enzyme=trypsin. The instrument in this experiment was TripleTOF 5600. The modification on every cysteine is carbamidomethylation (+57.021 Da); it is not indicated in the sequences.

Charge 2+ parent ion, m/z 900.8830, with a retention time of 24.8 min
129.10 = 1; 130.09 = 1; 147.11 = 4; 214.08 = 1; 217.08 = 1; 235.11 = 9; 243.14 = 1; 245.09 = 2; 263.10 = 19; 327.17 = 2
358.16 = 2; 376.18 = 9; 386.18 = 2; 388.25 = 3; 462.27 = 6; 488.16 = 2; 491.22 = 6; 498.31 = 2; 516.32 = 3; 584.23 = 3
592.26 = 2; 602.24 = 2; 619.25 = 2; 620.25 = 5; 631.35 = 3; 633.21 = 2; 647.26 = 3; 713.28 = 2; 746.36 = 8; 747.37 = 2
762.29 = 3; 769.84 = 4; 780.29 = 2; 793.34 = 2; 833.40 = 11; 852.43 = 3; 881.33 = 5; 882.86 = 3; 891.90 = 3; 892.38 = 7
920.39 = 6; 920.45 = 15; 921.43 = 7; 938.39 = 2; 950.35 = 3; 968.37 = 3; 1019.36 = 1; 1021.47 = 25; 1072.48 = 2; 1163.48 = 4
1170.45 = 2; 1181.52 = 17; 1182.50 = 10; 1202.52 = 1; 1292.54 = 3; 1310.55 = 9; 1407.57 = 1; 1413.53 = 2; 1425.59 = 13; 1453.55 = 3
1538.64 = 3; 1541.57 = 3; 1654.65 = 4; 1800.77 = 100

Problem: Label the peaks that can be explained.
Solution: [(147.11, "y1 +K"), (388.25, "y3 +QL"), (516.32, "y4 +Q"), (631.35, "y5 +D"), (746.36, "y6 +D"), (833.40, "y7 +S"), (920.45, "y8 +S"), (1021.47, "y9 +T"), (1181.52, "y10 +C"), (1310.55, "y11 +E"), (1425.59, "y12 +D"), (1538.64, "y13 +L"), (769.84, "y13²⁺"), (263.10, "b2 +DF"), (376.18, "b3 +L"), (491.22, "b4 +D"), (620.25, "b5 +E"), (780.29, "b6 +C"), (881.33, "b7 +T"), (968.37, "b8 +S"), (1413.53, "b12"), (1541.57, "b13 +Q"), (1654.65, "b14 +L"), (129.10, "y1-H2O"), (498.31, "y4-H2O"), (1163.48, "y10-H2O"), (1292.54, "y11-H2O"), (647.26, "y11-NH3²⁺"), (1407.57, "y12-H2O"), (245.09, "b2-H2O"), (602.24, "b5-H2O"), (762.29, "b6-H2O"), (950.35, "b8-H2O"), (235.11, "a2"), (892.38, "prec-NH3²⁺"), (1800.77, "prec"), (358.16, "int LDE")]

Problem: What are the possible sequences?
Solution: DFLDECTSSDDQQLK
Estimated confidence: almost certain, 99%